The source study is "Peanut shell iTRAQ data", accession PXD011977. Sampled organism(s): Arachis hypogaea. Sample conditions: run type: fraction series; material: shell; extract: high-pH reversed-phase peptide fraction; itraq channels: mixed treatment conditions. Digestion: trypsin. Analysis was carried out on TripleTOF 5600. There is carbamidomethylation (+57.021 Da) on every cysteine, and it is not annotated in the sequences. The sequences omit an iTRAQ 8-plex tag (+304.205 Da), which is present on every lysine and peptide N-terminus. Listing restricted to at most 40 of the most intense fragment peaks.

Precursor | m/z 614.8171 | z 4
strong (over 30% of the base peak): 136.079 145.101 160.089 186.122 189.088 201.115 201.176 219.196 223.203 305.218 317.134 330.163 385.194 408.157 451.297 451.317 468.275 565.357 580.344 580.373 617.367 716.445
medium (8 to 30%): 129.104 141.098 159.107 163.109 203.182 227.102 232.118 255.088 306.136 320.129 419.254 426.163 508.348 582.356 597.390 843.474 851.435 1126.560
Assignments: [(451.317, "y1"), (508.348, "y2"), (565.357, "y3"), (468.275, "b1"), (1126.560, "b7")]
Top candidate: YFPEGIDIYFENVGGK - strong, 90%
Mods: only the fixed ones | Formula: C102[13C]14H170N24[15N]2O32 | Precursor error: -20.0 ppm | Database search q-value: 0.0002